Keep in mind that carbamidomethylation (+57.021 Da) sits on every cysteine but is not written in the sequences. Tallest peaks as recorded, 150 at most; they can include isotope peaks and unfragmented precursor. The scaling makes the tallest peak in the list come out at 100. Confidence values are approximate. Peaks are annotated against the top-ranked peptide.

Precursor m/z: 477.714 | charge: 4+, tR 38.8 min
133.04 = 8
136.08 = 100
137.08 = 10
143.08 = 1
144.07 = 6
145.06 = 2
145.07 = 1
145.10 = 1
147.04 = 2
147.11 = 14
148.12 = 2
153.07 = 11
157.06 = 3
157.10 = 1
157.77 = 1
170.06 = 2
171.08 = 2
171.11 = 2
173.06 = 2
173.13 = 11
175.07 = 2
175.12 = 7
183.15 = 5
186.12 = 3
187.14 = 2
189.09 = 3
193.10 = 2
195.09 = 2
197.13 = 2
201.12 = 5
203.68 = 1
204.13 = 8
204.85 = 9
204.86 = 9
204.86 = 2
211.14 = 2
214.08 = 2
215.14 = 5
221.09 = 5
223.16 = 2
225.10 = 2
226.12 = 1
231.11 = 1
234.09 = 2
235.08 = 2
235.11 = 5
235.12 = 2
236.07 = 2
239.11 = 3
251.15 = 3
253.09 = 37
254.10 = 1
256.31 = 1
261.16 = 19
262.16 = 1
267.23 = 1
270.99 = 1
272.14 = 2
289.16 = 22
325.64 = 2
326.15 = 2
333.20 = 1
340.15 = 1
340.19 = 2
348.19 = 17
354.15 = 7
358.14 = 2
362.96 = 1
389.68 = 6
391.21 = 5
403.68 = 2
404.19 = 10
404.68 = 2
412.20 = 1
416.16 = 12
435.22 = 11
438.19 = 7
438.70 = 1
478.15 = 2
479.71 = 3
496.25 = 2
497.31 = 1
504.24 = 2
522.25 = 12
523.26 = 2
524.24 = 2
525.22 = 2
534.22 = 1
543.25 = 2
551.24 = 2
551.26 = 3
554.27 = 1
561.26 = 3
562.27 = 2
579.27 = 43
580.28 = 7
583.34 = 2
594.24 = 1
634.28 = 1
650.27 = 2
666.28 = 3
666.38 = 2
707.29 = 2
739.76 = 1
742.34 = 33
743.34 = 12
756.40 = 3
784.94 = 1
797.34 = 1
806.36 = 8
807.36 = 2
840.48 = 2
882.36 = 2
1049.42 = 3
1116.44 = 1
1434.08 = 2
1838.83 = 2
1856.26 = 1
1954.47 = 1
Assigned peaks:
- y(1), 147.11
- y(2), 204.13
- y(3), 261.16
- y(4), 348.19
- y(5), 435.22
- y(6), 522.25
- y(7), 579.27
- y(8), 742.34
- b(2), 253.09
- b(3), 416.16
- b(5), 650.27
- b(5)²⁺, 325.64
- b(6), 707.29
- b(6)²⁺, 354.15
- b(7), 806.36
- b(7)²⁺, 403.68
- b(9)²⁺, 534.22
- y(2)-H2O, 186.12
- y(6)-H2O, 504.24
- y(7)-H2O, 561.26
- y(9)-H2O²⁺, 412.20
- b(2)-H2O, 235.08
- b(9)-H2O, 1049.42
- b(9)-H2O²⁺, 525.22
- a(2), 225.10
- internal GS, 145.06
- internal SS-H2O, 157.06
- internal GV, 157.10
- internal TV-CO, 173.13
- internal SS, 175.07
- internal YG-CO, 193.10
- internal HG, 195.09
- internal TV, 201.12
- internal YG, 221.09
- internal PH, 235.12
- internal PHGV, 391.21
- internal PHGVC, 551.24
- immonium C(cam), 133.04
- immonium Y, 136.08
- immonium Y iso1, 137.08
- y(1) iso1, 148.12
- b(2) iso1, 254.10
- y(3) iso1, 262.16
- y(6) iso1, 523.26
- y(7)-H2O iso1, 562.27
- y(7) iso1, 580.28
- y(8) iso1, 743.34
- b(7) iso1, 807.36
Suggested sequence: DHYPHGVCTVYGSSSGGK (0.99)
Chemical formula: C81H118N24O28S; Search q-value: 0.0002; Observed mass: 1906.827 Da; Order not shown by the fragments: D1-H2, P4-H5, C8-T9

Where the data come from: The peptides come from proteins digested with trypsin. MS used: Q Exactive.